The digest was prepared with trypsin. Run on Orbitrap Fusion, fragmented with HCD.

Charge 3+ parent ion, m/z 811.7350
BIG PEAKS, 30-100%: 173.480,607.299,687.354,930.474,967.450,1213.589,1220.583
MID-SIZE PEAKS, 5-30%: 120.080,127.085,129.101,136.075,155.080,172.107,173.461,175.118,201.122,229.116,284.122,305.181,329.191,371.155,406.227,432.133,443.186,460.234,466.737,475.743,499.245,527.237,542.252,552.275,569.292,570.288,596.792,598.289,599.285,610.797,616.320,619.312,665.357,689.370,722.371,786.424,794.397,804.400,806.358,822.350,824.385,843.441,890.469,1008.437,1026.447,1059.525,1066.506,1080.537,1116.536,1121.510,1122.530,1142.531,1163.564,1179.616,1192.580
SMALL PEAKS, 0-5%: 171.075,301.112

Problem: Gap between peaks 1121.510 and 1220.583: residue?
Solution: Here the gap is 99.073, a match for valine (V) with its residue mass of 99.068.

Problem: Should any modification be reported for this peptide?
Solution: No, there is none to report.

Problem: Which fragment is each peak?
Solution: {"175.118": "y1 +R", "329.191": "y3 +GP", "460.234": "y4 +M", "616.320": "y6 +GV", "687.354": "y7 +A", "786.424": "y8 +V", "843.441": "y9 +G", "930.474": "y10 +S", "1059.525": "y11 +E", "1116.536": "y12 +G", "1213.589": "y13 +P", "607.299": "y13++", "1080.537": "y24++", "967.450": "b11", "1121.510": "b13 +PG", "1220.583": "b14 +V", "610.797": "b14++", "824.385": "b19++", "599.285": "y6-NH3", "598.289": "y13-H2O++", "1192.580": "a14", "127.085": "GP-CO internal", "155.080": "GP internal", "284.122": "GEP internal", "371.155": "DTGP internal"}

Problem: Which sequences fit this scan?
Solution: GDTGPAGPKGEPGVPGESGVAGVMGPR, near certain